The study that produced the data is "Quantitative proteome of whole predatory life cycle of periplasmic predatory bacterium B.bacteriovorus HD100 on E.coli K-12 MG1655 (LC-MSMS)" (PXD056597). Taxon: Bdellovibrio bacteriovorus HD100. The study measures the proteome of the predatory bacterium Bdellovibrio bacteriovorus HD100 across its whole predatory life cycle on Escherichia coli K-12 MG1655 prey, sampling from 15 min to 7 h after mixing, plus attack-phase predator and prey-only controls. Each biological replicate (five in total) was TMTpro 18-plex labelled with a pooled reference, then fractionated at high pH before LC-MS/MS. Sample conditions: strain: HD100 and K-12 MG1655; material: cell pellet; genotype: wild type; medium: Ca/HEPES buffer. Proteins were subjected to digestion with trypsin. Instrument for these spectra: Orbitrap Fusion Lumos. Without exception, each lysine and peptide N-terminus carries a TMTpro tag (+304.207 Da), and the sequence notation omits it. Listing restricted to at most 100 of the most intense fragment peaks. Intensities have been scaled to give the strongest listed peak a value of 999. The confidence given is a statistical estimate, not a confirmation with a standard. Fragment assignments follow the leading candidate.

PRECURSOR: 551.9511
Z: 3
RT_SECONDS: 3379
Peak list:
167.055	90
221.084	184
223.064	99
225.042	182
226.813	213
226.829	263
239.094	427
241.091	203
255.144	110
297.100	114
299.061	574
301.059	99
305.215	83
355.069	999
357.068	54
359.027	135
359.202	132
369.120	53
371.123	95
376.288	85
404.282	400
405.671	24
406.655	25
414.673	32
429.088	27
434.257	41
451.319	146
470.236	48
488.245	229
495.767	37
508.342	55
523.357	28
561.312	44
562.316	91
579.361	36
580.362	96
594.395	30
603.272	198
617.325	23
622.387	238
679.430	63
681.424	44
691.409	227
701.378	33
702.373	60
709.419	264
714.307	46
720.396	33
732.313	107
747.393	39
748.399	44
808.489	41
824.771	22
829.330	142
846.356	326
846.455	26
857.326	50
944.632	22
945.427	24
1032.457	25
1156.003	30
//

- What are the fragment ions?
    255.144 y_2-NH3
  305.215 intact tag
  359.202 y_3
  376.288 a_1
  404.282 b_1
  414.673 y_7-H2O^2+
  470.236 y_4-H2O
  488.245 y_4
  523.357 a_2
  594.395 a_3
  603.272 y_5
  622.387 b_3
  681.424 a_4
  691.409 b_4-H2O
  709.419 b_4
  714.307 y_6-H2O
  732.313 y_6
  808.489 b_5
  829.330 y_7-NH3
  846.356 y_7
  945.427 y_8
  1032.457 y_9

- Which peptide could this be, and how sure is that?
  VFASVNEDESPR, 0.99

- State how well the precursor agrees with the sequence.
  Error in ppm: -1.0 (calculated m/z 551.9516).

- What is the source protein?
  Protein glutaminase domain-containing protein (Bd2842, Q6MJD7), residues 126 to 137.

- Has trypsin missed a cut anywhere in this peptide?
  No site was missed.